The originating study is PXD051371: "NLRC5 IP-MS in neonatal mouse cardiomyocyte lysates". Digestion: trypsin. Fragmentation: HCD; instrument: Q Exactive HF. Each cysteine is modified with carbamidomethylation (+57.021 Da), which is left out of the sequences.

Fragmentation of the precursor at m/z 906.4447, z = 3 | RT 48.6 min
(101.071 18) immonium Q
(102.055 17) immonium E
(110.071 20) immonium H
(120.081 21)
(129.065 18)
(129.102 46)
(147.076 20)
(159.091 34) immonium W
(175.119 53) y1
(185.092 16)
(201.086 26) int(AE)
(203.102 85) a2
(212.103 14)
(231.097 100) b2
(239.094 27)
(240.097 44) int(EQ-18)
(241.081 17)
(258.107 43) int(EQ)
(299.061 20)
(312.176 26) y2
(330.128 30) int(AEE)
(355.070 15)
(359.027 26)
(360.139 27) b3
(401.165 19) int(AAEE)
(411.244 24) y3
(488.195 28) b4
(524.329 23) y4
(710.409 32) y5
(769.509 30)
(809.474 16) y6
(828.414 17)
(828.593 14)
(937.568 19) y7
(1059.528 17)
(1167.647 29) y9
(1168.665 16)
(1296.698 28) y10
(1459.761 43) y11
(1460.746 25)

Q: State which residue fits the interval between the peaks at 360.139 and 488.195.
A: The observed gap, 128.056, agrees with the residue mass of glutamine (Q), 128.059.

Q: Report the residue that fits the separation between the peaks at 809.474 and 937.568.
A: The match is lysine (K): gap 128.094, residue mass 128.095.

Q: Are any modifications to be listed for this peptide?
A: No, none.

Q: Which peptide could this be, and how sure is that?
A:
1. TEEQIAAEEAWYETEKVWLVHR | 0.99

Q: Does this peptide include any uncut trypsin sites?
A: 1 left uncut: after K16.

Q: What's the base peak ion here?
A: mz=231.097; ion=b2; description=the first 2 residues (TE), charge 1+